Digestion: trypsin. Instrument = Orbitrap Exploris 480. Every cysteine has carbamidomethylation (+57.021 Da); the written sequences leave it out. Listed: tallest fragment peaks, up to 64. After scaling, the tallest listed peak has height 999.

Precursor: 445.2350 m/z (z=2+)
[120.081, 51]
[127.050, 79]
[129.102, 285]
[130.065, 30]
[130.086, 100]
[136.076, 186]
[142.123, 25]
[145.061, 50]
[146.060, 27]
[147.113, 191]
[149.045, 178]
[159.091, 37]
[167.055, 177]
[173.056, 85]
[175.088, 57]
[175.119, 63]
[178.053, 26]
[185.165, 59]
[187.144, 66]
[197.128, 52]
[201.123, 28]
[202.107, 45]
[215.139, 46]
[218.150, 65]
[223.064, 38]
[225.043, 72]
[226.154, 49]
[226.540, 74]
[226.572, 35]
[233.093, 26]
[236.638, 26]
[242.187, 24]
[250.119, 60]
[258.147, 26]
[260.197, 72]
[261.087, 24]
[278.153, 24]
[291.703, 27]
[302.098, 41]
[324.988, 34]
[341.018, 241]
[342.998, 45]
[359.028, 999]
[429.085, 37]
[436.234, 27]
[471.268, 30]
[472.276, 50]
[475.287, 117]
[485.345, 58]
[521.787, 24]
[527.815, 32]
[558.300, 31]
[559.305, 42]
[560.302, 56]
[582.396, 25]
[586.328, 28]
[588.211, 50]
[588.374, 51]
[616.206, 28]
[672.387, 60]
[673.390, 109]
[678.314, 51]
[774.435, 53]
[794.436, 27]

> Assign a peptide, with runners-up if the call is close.
1) GDEIGSLAK (prob. 0.99)

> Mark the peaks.
129.102 y1-H2O+; 130.086 y1-NH3+; 145.061 a2+; 147.113 y1+; 173.056 b2+; 201.123 y2-NH3+; 218.150 y2+; 302.098 b3+; 436.234 precursor-H2O++; 475.287 y5+; 588.374 y6+

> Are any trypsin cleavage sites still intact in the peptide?
It has none.

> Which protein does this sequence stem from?
Diguanylate cyclase (GGDEF) domain-containing protein (Ferpe_0273, H9UA71), residues 297 to 305.

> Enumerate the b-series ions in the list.
b2 and b3.

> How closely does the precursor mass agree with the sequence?
Calculated m/z 445.2349 implies an error of +0.2 ppm.